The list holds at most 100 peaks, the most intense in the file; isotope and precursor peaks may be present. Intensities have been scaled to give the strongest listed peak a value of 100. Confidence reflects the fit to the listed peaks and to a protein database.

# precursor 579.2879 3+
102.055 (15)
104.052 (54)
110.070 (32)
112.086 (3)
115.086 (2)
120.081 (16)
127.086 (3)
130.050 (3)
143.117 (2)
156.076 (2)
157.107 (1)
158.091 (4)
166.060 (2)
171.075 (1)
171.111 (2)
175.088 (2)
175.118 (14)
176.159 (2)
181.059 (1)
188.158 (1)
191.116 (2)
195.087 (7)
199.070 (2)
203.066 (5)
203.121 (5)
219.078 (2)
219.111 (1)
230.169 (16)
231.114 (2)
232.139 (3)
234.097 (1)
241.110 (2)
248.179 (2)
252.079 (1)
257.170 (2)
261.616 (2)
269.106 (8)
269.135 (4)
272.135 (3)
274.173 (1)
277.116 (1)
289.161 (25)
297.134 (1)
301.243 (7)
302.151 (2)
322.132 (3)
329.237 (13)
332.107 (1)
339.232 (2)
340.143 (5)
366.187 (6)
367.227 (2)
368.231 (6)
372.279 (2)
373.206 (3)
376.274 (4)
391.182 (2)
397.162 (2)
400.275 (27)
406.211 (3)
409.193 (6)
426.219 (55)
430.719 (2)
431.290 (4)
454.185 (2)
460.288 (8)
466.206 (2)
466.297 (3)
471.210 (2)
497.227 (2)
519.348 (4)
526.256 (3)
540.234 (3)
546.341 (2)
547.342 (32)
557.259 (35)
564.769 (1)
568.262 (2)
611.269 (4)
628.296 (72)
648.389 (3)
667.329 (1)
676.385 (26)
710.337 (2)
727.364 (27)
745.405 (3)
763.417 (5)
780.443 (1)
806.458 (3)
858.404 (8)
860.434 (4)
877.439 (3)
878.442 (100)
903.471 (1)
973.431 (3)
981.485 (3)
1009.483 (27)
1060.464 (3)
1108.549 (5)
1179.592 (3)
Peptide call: [TMT6plex]-VAFESDMVAMHGGR - confident, 99%
PTMs: a TMT 6/10/11-plex tag on the N-terminus | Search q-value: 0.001 | Observed mass: 1734.842 Da
Identified fragments: 175.118 -> y1 | 232.139 -> y2 | 289.161 -> y3 | 426.219 -> y4 | 557.259 -> y5 | 628.296 -> y6 | 727.364 -> y7 | 858.404 -> y8 | 973.431 -> y9 | 1060.464 -> y10 | 329.237 -> b1 | 400.275 -> b2 | 547.342 -> b3 | 676.385 -> b4 | 763.417 -> b5 | 878.442 -> b6 | 1009.483 -> b7 | 1108.549 -> b8 | 1179.592 -> b9 | 157.107 -> y1-H2O | 158.091 -> y1-NH3 | 272.135 -> y3-NH3 | 409.193 -> y4-NH3 | 540.234 -> y5-NH3 | 611.269 -> y6-NH3 | 710.337 -> y7-NH3 | 745.405 -> b5-H2O | 860.434 -> b6-H2O | 301.243 -> a1 | 372.279 -> a2 | 519.348 -> a3 | 648.389 -> a4 | 981.485 -> a7 | 143.117 -> int VA-CO | 171.111 -> int VA | 191.116 -> int AF-CO | 195.087 -> int HG | 203.066 -> int SD | 203.121 -> int MV-CO | 219.111 -> int AF | 231.114 -> int MV | 241.110 -> int MH-CO | 269.106 -> int MH | 277.116 -> int FE | 302.151 -> int MVA | 332.107 -> int ESD | 340.143 -> int AMH | 397.162 -> int AMHG | 102.055 -> imm(E) | 104.052 -> imm(M) | 110.070 -> imm(H) | 112.086 -> imm(R-NH3) | 120.081 -> imm(F) | 230.169 -> tag ion

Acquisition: Sample organism: Nematostella vectensis. Sample details: material: decellularized mesoglea (extracellular matrix). Proteins were digested with trypsin. Source instrument: Q Exactive.